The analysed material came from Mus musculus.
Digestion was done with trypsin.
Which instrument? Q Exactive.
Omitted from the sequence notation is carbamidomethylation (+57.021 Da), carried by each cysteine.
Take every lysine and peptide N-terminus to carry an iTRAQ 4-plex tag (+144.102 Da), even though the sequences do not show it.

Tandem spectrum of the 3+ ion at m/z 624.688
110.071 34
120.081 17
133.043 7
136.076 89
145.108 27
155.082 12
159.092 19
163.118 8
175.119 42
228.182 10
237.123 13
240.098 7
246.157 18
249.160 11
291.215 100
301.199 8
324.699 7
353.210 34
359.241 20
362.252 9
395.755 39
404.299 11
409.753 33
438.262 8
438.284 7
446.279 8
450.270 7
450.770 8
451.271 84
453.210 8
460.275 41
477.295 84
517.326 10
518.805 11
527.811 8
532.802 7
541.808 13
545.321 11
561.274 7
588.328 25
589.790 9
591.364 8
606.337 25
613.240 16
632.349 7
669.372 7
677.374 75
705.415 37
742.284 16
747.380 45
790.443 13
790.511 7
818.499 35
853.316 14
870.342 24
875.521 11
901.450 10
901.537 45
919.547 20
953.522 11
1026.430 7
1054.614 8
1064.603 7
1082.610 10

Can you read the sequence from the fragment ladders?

Charge 3+ and m/z 624.688 put the neutral mass of the precursor at 1871.042 Da.

With water plus a proton (19.018) as the starting point, the y ladder from the C-terminus reads:
y1 291.215: +272.197 = K(+144.10)
y2 477.295: +186.080 = W
y3 606.337: +129.042 = E
y4 677.374: +71.037 = A
y6 953.522: +276.148 = possibly L/I + Y (order not shown)
What remains between the final y ion and the whole peptide (MH+)? 918.53 = a gap, not read here

From the N-terminus, the b series, with one proton (1.007) as its origin:
b? 705.415: +704.408 = a gap, not read here
b? 818.499: +113.084 = L/I
b? 919.547: +101.048 = T
b? 1082.610: +163.063 = Y

Between the cleavages of b 1082.610 and y 677.374, by the precursor mass: 113.07 = L/I

From these steps alone: [704.408]LTYLAEWK. I and L are not distinguished.

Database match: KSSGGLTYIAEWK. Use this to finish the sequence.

704.408 = [iTRAQ4plex]-K[iTRAQ4plex]SSGG (calculated 704.406)
The whole peptide comes to 1871.052 Da, against 1871.042 measured.

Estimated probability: 99%
Fragment matches: 136.08 is Y immonium; 145.11 is tag ion; 159.09 is W immonium; 291.22 is y1; 324.70 is b4++; 353.21 is b5++; 409.75 is b6++; 451.27 is b7-H2O++; 460.28 is b7++; 477.30 is y2; 532.80 is b8-H2O++; 541.81 is b8++; 588.33 is y3-H2O; 606.34 is y3; 632.35 is y10-H2O++; 677.37 is y4; 705.42 is b5; 818.50 is b6; 901.54 is b7-H2O; 919.55 is b7; 953.52 is y6; 1054.61 is a8; 1064.60 is b8-H2O; 1082.61 is b8